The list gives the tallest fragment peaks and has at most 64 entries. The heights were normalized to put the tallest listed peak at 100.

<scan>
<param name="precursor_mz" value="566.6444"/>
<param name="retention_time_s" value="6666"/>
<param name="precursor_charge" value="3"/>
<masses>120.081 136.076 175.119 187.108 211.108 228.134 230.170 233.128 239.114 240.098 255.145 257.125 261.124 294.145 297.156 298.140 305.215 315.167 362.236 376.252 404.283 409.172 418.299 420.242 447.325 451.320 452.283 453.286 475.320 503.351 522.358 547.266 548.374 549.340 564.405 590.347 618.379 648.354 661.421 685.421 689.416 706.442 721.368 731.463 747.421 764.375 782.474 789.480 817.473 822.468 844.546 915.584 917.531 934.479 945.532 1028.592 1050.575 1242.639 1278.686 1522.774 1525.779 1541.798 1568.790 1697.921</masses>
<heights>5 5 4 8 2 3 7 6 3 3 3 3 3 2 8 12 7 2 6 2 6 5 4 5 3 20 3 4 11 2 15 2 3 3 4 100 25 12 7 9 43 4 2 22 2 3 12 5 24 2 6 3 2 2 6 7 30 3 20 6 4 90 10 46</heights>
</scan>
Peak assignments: none made
Proposed peptides: unidentified
Precursor neutral mass: 1696.911 Da

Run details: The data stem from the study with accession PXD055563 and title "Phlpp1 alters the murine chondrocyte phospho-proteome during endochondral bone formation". Taxonomy: Mus musculus. Recorded for this sample: material: chondrocytes; extract: total protein (unenriched); fraction: 08. The peptides result from digestion with trypsin. Measured on Orbitrap Fusion Lumos.